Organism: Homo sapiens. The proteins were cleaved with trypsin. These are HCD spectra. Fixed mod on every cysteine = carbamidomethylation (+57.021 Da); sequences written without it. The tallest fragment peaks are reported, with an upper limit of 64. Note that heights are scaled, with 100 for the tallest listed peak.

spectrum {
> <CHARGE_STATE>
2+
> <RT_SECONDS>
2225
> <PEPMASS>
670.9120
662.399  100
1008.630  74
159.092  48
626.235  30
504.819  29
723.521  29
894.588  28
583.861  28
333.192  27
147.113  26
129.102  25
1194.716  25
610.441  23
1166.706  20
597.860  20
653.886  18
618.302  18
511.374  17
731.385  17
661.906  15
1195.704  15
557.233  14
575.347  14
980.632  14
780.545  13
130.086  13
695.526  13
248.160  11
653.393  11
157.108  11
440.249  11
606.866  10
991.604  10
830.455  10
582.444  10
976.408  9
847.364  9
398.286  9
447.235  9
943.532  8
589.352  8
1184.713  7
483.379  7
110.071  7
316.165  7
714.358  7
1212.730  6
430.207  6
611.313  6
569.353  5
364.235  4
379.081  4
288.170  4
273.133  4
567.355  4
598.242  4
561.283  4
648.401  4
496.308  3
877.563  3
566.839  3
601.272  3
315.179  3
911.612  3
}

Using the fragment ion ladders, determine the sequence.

The precursor at m/z 670.9120, charge 2+, has a neutral mass of 1339.809 Da.

Starting from water plus a proton (19.018), the y series reads from the C-terminus:
y1 147.113: +128.095 = K
y2 333.192: +186.079 = W
y3 447.235: +114.043 = N
y4 561.283: +114.048 = N
y5 618.302: +57.019 = G
y6 731.385: +113.083 = L/I
y7 830.455: +99.070 = V
y8 943.532: +113.077 = L/I
y10 1184.713: +241.181 = possibly K + L/I
The gap from the last y ion to the whole peptide (MH+) is 156.10, which corresponds to R

b ions in order from the N-terminus, measured from a proton (1.007):
b? 398.286: +397.279 = an unread stretch
b? 511.374: +113.088 = L/I
b? 610.441: +99.067 = V
b? 723.521: +113.080 = L/I
b? 780.545: +57.024 = G
b? 894.588: +114.043 = N
b? 1008.630: +114.042 = N
b? 1194.716: +186.086 = W
Gap between the last b ion and the whole peptide (MH+, less water): 128.09 = K

Result: R{241.181}LVLGNNWK, incomplete where a mass is shown. L is written for L/I.

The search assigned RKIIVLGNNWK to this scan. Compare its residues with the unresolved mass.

KI weighs 241.179, for the gap of 241.181.
Its calculated mass is 1339.809 Da, and the precursor gives 1339.809.

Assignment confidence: very strong
Fragment assignments:
662.399: parent-NH3++
1008.630: b9
159.092: imm. W
504.819: b9++
723.521: b6
894.588: b8
333.192: y2
147.113: y1
129.102: y1-H2O
1194.716: b10
610.441: b5
597.860: b10++
618.302: y5
511.374: b4
731.385: y6
661.906: parent-H2O++
980.632: a9
780.545: b7
130.086: y1-NH3
695.526: a6
991.604: b9-NH3
830.455: y7
582.444: a5
398.286: b3
447.235: y3
943.532: y8
589.352: b10-NH3++
1184.713: y10
483.379: a4
316.165: y2-NH3
714.358: y6-NH3
430.207: y3-NH3
561.283: y4
496.308: b9-NH3++
877.563: b8-NH3
601.272: y5-NH3
315.179: y2-H2O